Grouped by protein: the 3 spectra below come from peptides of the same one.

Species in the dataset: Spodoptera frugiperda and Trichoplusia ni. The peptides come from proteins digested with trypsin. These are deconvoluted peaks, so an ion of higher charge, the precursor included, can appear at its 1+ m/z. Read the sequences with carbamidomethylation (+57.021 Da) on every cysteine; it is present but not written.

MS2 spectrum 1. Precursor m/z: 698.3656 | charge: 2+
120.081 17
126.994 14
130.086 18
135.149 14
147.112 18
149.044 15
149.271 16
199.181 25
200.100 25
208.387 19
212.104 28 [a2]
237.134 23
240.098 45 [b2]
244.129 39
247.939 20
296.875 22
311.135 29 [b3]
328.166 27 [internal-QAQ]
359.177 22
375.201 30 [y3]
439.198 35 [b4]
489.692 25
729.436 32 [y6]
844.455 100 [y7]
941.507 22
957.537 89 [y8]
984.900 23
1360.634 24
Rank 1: [-17.0265]-QQAQLDQLLAER - confident

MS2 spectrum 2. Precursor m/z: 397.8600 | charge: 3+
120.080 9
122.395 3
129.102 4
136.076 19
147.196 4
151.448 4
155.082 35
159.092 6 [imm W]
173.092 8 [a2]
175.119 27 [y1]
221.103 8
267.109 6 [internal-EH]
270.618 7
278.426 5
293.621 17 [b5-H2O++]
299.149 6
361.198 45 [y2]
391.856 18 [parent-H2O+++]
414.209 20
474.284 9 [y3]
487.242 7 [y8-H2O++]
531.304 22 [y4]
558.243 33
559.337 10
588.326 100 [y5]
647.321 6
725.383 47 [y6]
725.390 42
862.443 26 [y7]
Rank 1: EAEHHGGLWR - confident

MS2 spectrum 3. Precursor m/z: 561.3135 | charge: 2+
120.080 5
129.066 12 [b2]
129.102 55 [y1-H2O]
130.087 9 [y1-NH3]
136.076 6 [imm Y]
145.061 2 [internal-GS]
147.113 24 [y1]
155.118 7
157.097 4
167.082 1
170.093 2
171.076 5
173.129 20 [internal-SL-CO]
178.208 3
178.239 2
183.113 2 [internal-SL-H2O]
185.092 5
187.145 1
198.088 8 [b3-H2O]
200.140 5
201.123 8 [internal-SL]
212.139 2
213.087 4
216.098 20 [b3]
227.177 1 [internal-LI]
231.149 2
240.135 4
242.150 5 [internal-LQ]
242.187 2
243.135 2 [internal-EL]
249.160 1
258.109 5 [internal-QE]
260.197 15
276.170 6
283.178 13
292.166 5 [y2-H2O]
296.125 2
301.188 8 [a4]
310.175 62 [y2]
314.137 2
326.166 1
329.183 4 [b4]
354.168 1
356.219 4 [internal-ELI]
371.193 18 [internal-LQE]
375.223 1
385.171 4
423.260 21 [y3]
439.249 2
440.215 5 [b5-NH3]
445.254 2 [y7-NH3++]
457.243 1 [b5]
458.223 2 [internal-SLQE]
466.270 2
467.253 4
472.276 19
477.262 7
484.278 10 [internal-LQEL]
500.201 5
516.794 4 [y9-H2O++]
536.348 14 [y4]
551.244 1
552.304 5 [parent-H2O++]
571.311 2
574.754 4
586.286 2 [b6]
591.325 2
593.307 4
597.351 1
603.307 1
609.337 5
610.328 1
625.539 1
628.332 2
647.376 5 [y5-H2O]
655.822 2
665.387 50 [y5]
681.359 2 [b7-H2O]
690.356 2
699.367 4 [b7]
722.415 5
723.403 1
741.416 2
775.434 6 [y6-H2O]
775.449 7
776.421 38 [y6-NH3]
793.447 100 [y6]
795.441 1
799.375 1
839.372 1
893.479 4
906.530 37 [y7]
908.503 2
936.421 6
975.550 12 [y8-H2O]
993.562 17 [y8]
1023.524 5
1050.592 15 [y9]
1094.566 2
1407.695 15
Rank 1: AGSLQELIYK - confident

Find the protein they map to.
Structural maintenance of chromosomes protein (LOC113492451, A0A7E5VBM4, Trichoplusia ni).

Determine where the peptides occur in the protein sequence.
AGSLQELIYK (59-68), QQAQLDQLLAER (450-461), EAEHHGGLWR (801-810).

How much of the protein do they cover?
Coverage 3% (32/1172 residues).